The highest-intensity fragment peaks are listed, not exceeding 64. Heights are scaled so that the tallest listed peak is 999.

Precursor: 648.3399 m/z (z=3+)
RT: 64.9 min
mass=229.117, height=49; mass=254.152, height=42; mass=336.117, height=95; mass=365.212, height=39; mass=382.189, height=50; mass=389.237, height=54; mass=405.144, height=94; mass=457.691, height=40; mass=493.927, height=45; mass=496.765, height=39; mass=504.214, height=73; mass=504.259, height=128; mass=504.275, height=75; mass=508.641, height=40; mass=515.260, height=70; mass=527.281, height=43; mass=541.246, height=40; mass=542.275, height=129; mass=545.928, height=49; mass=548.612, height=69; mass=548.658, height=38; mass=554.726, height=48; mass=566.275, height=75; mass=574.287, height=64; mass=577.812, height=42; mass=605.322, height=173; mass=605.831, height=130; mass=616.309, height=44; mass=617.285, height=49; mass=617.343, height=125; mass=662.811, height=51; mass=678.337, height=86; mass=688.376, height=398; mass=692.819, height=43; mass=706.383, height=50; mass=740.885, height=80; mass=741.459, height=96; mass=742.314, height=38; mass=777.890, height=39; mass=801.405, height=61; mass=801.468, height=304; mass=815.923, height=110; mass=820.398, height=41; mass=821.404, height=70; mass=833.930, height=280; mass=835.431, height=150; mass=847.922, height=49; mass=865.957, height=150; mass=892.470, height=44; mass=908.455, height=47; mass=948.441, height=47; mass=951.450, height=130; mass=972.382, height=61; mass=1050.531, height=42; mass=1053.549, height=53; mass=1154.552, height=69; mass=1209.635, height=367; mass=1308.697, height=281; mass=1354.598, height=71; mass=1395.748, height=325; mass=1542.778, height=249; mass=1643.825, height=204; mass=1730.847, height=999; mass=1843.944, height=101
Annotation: 389.237 = y3, 504.259 = y4, 617.343 = y5, 688.376 = y6, 801.468 = y7, 1053.549 = y9, 527.281 = y9^2+, 1209.635 = y11, 605.322 = y11^2+, 1308.697 = y12, 1395.748 = y13, 1542.778 = y14, 1643.825 = y15, 548.612 = y15^3+, 1730.847 = y16, 1843.944 = y17, 777.890 = b15^2+, 617.285 = b6-H2O, 229.117 = int. LD, 336.117 = int. STM(+15.99)
Best match: VISTM(+15.99)SVGVDHLALDEIK
How sure: very high, 99%
Other candidates: n/a
Modified residues: oxidation on M5
Error: -5.3 ppm
Explained intensity: 57%
Bond coverage: 13 of 17
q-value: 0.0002
Organism: Bos taurus
Observed mass: 1941.998 Da
Residues the ladder does not order: G8-V9, D10-H11, E16-K18

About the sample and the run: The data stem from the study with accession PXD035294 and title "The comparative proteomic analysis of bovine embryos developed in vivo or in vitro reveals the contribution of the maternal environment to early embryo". The sample is from Bos taurus. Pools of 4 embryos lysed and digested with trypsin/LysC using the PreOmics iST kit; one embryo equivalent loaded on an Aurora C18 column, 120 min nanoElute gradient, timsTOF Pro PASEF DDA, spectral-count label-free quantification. The proteins were cleaved with trypsin. Instrument for these spectra: timsTOF.